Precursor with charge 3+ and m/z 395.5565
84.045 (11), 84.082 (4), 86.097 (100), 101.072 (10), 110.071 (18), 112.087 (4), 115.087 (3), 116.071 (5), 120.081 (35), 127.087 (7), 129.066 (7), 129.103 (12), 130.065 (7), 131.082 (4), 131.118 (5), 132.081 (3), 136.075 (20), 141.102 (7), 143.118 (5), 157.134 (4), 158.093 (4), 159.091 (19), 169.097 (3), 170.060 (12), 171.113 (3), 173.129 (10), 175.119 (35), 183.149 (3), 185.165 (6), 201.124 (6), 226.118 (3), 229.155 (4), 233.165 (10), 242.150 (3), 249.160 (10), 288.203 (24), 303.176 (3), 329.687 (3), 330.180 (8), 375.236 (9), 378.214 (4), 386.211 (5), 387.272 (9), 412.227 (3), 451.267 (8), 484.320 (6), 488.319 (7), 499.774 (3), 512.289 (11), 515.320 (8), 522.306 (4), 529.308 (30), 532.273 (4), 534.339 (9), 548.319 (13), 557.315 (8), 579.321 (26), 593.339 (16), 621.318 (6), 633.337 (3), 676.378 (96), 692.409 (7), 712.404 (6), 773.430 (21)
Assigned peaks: {"y1 +R": 175.12, "y3 +TV": 375.24, "y4 +F": 522.31, "y5 +A": 593.34, "y6 +V": 692.41, "y10²⁺": 557.32, "b2 +AG": 129.07, "b3 +L": 242.15, "y1-NH3": 158.09, "a2": 101.07, "imm(L/I)": 86.10, "imm(H)": 110.07, "imm(R-NH3)": 112.09, "imm(F)": 120.08}
Possible sequences:
1. AGLNHVAFTVR - 99%
Chemical formula: C53H85N17O14; Bond coverage: 8 of 10; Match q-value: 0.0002; Source protein: Glyoxalase (DT376_26105, A0A367M3C0)

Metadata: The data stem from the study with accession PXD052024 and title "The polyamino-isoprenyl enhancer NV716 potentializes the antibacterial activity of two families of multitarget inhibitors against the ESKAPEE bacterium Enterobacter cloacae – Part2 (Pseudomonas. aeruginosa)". Source organism: Pseudomonas aeruginosa BWHPSA046. Conditions of this sample: strain: PAO1; material: total cell lysate; extract: streptavidin enrichment of desthiobiotin-clicked proteins. Proteins were subjected to digestion with trypsin. Acquisition instrument: Q Exactive Plus. Charge deconvolution was applied to those fragments whose charge was readable.